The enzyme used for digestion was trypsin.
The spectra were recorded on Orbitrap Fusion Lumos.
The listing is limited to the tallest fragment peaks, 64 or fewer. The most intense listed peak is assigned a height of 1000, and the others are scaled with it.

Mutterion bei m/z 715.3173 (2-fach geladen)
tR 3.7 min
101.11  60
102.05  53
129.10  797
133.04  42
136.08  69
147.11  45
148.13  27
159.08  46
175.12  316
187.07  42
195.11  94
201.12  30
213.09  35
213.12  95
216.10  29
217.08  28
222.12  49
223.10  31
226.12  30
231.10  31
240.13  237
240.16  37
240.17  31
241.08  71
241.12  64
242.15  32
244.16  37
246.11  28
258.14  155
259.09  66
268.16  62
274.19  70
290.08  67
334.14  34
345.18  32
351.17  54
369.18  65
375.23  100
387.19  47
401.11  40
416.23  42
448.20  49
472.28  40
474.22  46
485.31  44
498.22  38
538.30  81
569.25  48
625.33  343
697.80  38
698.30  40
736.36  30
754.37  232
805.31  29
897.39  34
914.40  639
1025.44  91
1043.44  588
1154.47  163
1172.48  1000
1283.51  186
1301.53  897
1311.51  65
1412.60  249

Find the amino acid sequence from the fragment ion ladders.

Precursor m/z 715.3173, charge 2+, neutral mass 1428.620 Da.

y series from the C-terminal end, starting value H2O + H+ (19.018):
y1 175.12: +156.10 = R
y2 274.19: +99.07 = V
y3 375.23: +101.04 = T
y4 538.30: +163.07 = Y
y5 625.33: +87.03 = S
y6 754.37: +129.04 = E
y7 914.40: +160.03 = C(+57.02)
y8 1043.44: +129.04 = E
y9 1172.48: +129.04 = E
y10 1301.53: +129.05 = E
The gap from the last y ion to the whole peptide (MH+) is 128.10, which corresponds to K

b ladder, read from the N-terminal end, beginning with a proton (1.007):
b2 258.14: +257.13 = a gap that could be A + W, or E + K, or R + T
b3 387.19: +129.05 = E

The peptide comes out as KEEEC(cam)ESYTVR, calculated mass 1428.619 Da.

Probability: 0.99
Peak assignments: [(101.11, "a1"), (102.05, "immonium E"), (133.04, "immonium C(cam)"), (136.08, "immonium Y"), (175.12, "y1"), (201.12, "int TV"), (217.08, "int ES"), (231.10, "int EE-CO"), (240.13, "b2-H2O"), (241.08, "int EE-H2O"), (241.12, "b2-NH3"), (258.14, "b2"), (259.09, "int EE"), (274.19, "y2"), (290.08, "int EC(cam)"), (369.18, "b3-H2O"), (375.23, "y3"), (387.19, "b3"), (498.22, "b4-H2O"), (538.30, "y4"), (625.33, "y5"), (736.36, "y6-H2O"), (754.37, "y6"), (914.40, "y7"), (1025.44, "y8-H2O"), (1043.44, "y8"), (1154.47, "y9-H2O"), (1172.48, "y9"), (1283.51, "y10-H2O"), (1301.53, "y10")]